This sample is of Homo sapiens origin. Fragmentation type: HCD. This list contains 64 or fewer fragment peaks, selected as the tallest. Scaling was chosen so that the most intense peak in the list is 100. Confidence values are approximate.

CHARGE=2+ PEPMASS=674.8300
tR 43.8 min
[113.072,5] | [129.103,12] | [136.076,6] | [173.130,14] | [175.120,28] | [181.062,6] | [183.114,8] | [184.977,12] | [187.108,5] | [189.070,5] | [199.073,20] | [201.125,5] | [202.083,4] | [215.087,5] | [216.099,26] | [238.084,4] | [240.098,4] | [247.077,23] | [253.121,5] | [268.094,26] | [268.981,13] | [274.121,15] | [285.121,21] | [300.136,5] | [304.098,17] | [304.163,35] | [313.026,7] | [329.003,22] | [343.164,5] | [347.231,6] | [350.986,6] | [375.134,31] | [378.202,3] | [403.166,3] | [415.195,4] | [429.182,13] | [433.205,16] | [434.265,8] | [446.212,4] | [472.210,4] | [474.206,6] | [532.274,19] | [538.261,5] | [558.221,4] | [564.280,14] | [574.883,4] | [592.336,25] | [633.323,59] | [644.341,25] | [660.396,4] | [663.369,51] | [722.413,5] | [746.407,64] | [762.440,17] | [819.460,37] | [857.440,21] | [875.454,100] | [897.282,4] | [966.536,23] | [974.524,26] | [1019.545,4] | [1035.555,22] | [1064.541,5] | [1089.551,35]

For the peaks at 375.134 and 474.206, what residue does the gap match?
Difference 99.072, in line with valine (V) (residue mass 99.068).

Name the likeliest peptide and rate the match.
AGMDVELTVEER
Confidence: high

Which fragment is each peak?
173.130: internal-TV-CO
175.120: y1+
183.114: internal-TV-H2O
189.070: internal-GM
201.125: internal-TV
247.077: internal-MD
304.098: internal-GMD
304.163: y2+
375.134: b4+
403.166: internal-GMDV
415.195: y3-H2O+
433.205: y3+
446.212: a5+
474.206: b5+
532.274: y4+
633.323: y5+
746.407: y6+
857.440: y7-H2O+
875.454: y7+
974.524: y8+
1089.551: y9+

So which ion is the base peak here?
The peak at m/z 875.454 belongs to y7+, i.e. the last 7 residues (ELTVEER), charge 1+.